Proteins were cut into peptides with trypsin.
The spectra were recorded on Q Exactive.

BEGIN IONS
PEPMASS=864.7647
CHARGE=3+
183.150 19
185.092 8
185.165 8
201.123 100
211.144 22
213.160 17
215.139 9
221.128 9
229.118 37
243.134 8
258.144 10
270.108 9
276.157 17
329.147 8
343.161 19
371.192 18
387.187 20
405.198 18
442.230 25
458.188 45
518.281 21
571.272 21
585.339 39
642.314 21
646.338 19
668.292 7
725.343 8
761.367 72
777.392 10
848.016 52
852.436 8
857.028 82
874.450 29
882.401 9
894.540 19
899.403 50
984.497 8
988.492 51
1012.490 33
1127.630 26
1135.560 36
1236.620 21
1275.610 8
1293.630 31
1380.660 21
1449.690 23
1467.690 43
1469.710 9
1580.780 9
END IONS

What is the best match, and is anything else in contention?
DLNDLAQELISSGTFNIDQIEEK - 99%

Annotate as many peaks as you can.
a2	201.123
y6	761.367
y8	988.492
b8	899.403
b4	458.188
y13	1467.690
b2	229.118
y9	1135.560
b9	1012.490
y11	1293.630
y7	874.450
internal LAQE	442.230
y13-H2O	1449.690
y4	518.281
b5	571.272
b6	642.314
y10	1236.620
y12	1380.660
y3-H2O	387.187
b3	343.161
y5	646.338
internal QEL	371.192
y3	405.198
y2	276.157
y2-H2O	258.144
internal EL-CO	215.139
y14	1580.780
internal EL	243.134
internal AQE	329.147
y13-H2O^2+	725.343
a9	984.497
y11-H2O	1275.610

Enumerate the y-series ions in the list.
y2, y3, y4, y5, y6, y7, y8, y9, y10, y11, y12, y13 and y14.